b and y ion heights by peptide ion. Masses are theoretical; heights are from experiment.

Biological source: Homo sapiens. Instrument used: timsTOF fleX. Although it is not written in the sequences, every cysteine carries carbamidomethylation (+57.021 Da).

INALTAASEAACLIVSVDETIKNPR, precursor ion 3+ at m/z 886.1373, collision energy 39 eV
BEGIN PEAKS
228.134;34 [b2]
272.172;17 [y2]
299.171;100 [b3]
386.215;28 [y3]
412.255;33 [b4]
429.246;36 [y7++]
513.303;63 [b5]
514.310;28 [y4]
584.340;39 [b6]
627.394;10 [y5]
629.344;9 [y11++]
655.377;23 [b7]
728.441;41 [y6]
742.409;10 [b8]
742.428;17 [y13++]
822.443;17 [y14++]
857.484;19 [y7]
857.961;48 [y15++]
871.452;22 [b9]
893.480;44 [y16++]
942.489;22 [b10]
958.001;33 [y17++]
972.511;13 [y8]
1001.517;66 [y18++]
1037.036;52 [y19++]
1072.554;100 [y20++]
1123.078;94 [y21++]
1158.611;33 [y10]
1179.620;52 [y22++]
1215.139;38 [y23++]
1241.646;33 [b24++]
1257.680;15 [y11]
1370.764;32 [y12]
END PEAKS

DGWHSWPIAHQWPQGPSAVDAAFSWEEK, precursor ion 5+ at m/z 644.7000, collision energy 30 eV
BEGIN PEAKS
405.198;41 [y3]
413.193;63 [y6++]
496.194;42 [b4]
583.226;45 [b5]
591.277;70 [y4]
658.302;70 [b11++]
678.309;65 [y5]
718.838;68 [y13++]
751.342;100 [b12++]
769.305;48 [b6]
799.868;66 [b13++]
825.378;33 [y6]
863.897;67 [b14++]
892.408;61 [b15++]
896.415;46 [y7]
984.450;32 [b17++]
1019.969;36 [b18++]
1050.479;66 [b9]
1082.479;22 [y9]
1127.017;65 [b20++]
1181.547;84 [y10]
1198.054;70 [b22++]
1315.597;33 [b11]
1501.676;20 [b12]
END PEAKS

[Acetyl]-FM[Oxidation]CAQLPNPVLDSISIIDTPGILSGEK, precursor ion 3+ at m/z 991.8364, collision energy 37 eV
BEGIN PEAKS
333.177;84 [y3]
420.209;72 [y4]
533.293;66 [y5]
621.851;100 [y12++]
696.248;46 [b5]
800.451;48 [y8]
809.332;24 [b6]
901.499;92 [y9]
1016.526;83 [y10]
1020.428;23 [b8]
1129.610;74 [y11]
1139.631;76 [y22++]
1203.660;72 [y23++]
1216.549;69 [b10]
1242.694;82 [y12]
1329.633;57 [b11]
1329.726;66 [y13]
END PEAKS

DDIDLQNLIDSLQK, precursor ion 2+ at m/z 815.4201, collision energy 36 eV
BEGIN PEAKS
344.145;24 [b3]
388.255;42 [y3]
459.172;36 [b4]
475.287;39 [y4]
572.256;33 [b5]
590.314;100 [y5]
700.315;22 [b6]
703.398;34 [y6]
814.358;33 [b7]
816.483;40 [y7]
927.442;37 [b8]
930.525;49 [y8]
1040.526;26 [b9]
1058.584;25 [y9]
1155.553;28 [b10]
1171.668;32 [y10]
1286.695;5 [y11]
1483.728;28 [b13]
END PEAKS

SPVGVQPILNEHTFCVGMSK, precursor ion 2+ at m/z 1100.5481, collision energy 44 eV
BEGIN PEAKS
284.160;28 [b3]
341.182;87 [b4]
422.207;100 [y4]
440.250;48 [b5]
521.275;45 [y5]
568.309;95 [b6]
778.446;43 [b8]
828.374;71 [y7]
891.530;70 [b9]
1005.573;84 [b10]
1134.615;39 [b11]
END PEAKS

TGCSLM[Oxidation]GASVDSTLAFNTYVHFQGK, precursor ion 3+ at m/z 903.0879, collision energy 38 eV
BEGIN PEAKS
319.107;71 [b3]
332.193;12 [y3]
406.139;95 [b4]
479.261;61 [y4]
519.223;81 [b5]
547.275;56 [y9++]
616.320;32 [y5]
620.809;100 [y10++]
666.259;12 [b6]
715.389;67 [y6]
794.317;43 [b8]
878.452;54 [y7]
881.349;31 [b9]
913.957;35 [y16++]
979.500;37 [y8]
980.418;60 [b10]
1021.503;62 [y19++]
1093.542;74 [y9]
1095.020;40 [y20++]
1095.445;54 [b11]
1151.562;41 [y21++]
1240.611;65 [y10]
1281.075;62 [b24++]
1311.648;49 [y11]
END PEAKS

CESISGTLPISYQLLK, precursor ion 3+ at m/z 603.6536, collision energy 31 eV
BEGIN PEAKS
290.081;46 [b2]
373.281;22 [y3]
377.113;59 [b3]
481.289;97 [y8++]
490.197;28 [b4]
501.340;36 [y4]
577.229;13 [b5]
634.250;36 [b6]
664.403;78 [y5]
735.298;100 [b7]
751.435;89 [y6]
848.382;11 [b8]
864.519;34 [y7]
961.572;91 [y8]
1074.656;30 [y9]
END PEAKS

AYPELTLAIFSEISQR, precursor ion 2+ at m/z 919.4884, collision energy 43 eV
BEGIN PEAKS
235.108;100 [b2]
303.178;43 [y2]
390.210;38 [y3]
461.203;78 [b4]
503.294;27 [y4]
574.287;62 [b5]
632.336;42 [y5]
675.335;39 [b6]
719.368;55 [y6]
788.419;48 [b7]
859.456;53 [b8]
866.437;76 [y7]
972.540;95 [b9]
979.521;46 [y8]
1050.558;60 [y9]
1119.609;26 [b10]
1163.642;52 [y10]
1206.641;41 [b11]
1264.690;25 [y11]
1335.683;39 [b12]
1377.774;24 [y12]
1603.869;36 [y14]
END PEAKS

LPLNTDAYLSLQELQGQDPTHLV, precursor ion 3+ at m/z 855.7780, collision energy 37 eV
BEGIN PEAKS
231.170;26 [y2]
368.229;35 [y3]
438.271;26 [b4]
469.277;26 [y4]
497.751;44 [y9++]
539.319;21 [b5]
554.293;29 [y10++]
566.330;60 [y5]
654.346;18 [b6]
681.357;62 [y6]
682.844;26 [y12++]
725.383;34 [b7]
739.386;37 [y13++]
782.902;10 [y14++]
809.415;22 [y7]
866.437;100 [y8]
888.446;54 [b8]
920.976;27 [y16++]
994.495;39 [y9]
1001.530;39 [b9]
1088.562;29 [b10]
1107.579;19 [y10]
1168.082;39 [b21++]
1201.646;17 [b11]
1224.624;27 [b22++]
1236.622;28 [y11]
1329.705;5 [b12]
1364.680;21 [y12]
1458.747;24 [b13]
1571.832;5 [b14]
END PEAKS

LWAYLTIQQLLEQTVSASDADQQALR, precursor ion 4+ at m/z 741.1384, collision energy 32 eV
BEGIN PEAKS
288.203;62 [y2]
300.171;50 [b2]
308.182;57 [y5++]
359.240;44 [y3]
371.208;43 [b3]
401.214;60 [y7++]
487.299;41 [y4]
502.244;42 [y9++]
534.271;42 [b4]
537.762;60 [y10++]
581.278;41 [y11++]
615.357;63 [y5]
630.813;63 [y12++]
647.355;48 [b5]
730.384;63 [y6]
745.366;38 [y14++]
748.403;100 [b6]
801.421;71 [y7]
809.887;33 [y15++]
861.487;44 [b7]
866.429;51 [y16++]
916.448;43 [y8]
922.971;46 [y17++]
987.000;58 [y18++]
989.545;21 [b8]
1003.480;72 [y9]
1074.517;48 [y10]
1117.604;38 [b9]
1161.549;27 [y11]
1230.688;33 [b10]
1260.618;49 [y12]
1343.772;16 [b11]
1361.666;49 [y13]
1472.815;28 [b12]
END PEAKS

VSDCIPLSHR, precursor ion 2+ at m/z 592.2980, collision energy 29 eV
BEGIN PEAKS
312.178;15 [y2]
399.210;13 [y3]
462.165;12 [b4]
512.294;15 [y4]
575.249;10 [b5]
609.347;100 [y5]
722.431;28 [y6]
785.386;9 [b7]
882.461;5 [y7]
997.488;11 [y8]
1009.477;12 [b9]
1084.520;20 [y9]
END PEAKS

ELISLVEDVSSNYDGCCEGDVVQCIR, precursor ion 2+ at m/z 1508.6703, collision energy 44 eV
BEGIN PEAKS
576.292;100 [y4]
655.403;67 [b6]
675.361;42 [y5]
784.445;98 [b7]
946.477;40 [y8]
1075.520;31 [y9]
END PEAKS

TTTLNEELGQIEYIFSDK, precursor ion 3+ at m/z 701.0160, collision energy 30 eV
BEGIN PEAKS
349.172;48 [y3]
451.219;51 [y7++]
496.240;47 [y4]
507.761;51 [y8++]
531.277;45 [b5]
571.790;36 [y9++]
609.324;32 [y5]
656.843;59 [y11++]
660.320;49 [b6]
721.364;47 [y12++]
772.388;100 [y6]
789.362;43 [b7]
901.430;62 [y7]
902.447;32 [b8]
959.468;43 [b9]
1014.514;41 [y8]
1087.527;39 [b10]
1142.573;39 [y9]
1199.594;28 [y10]
1200.611;44 [b11]
END PEAKS